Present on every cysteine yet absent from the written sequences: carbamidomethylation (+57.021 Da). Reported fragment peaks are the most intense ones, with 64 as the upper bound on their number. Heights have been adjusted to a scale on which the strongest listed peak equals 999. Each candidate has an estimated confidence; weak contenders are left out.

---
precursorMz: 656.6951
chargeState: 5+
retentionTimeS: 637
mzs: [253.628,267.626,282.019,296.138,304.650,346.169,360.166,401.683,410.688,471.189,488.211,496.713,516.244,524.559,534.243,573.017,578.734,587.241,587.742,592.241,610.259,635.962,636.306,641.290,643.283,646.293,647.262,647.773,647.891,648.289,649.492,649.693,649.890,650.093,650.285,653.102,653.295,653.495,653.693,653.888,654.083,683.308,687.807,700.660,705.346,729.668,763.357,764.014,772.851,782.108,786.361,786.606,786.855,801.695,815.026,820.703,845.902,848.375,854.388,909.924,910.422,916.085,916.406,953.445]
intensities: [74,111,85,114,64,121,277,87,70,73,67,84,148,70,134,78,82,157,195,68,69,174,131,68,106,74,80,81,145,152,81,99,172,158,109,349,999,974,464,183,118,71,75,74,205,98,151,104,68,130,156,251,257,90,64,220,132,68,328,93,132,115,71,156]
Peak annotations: b5++ (267.626), b3 (296.138), b7++ (360.166), b8-H2O++ (401.683), b8++ (410.688), b10++ (496.713), y15+++ (516.244), b5 (534.243), b13-H2O++ (610.259), y19+++ (635.962), b20+++ (643.283), prec-H2O^5 (653.102), prec-NH3^5 (653.295), prec-NH3^5 13C (653.495), prec-NH3^5 13C2 (653.693), prec-NH3^5 13C3 (653.888), y21+++ (700.660), y14++ (705.346), y22+++ (729.668), y23+++ (763.357), y24+++ (801.695), y25+++ (820.703), y17++ (845.902), y26+++ (854.388), y18++ (909.924), y18++ 13C (910.422), y28+++ (916.085), y19++ (953.445)
Call: HGTTHGQTGDTSGHSQSGHGQSTQSGSSTTGRR
Posterior probability: 0.90
Other contenders: none close
PTMs: none
Molecular formula: C125H199N51O54
Calculated monoisotopic mass: 3278.4393 Da
Error: -0.1 ppm
Matched intensity: 61%

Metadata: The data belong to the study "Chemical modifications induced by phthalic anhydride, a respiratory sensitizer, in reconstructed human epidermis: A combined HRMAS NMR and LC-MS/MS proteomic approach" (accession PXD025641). Organism of origin: Homo sapiens. The sample: material: reconstructed human epidermis. Proteolysis: trypsin. The experiment used Q Exactive HF as its mass spectrometer.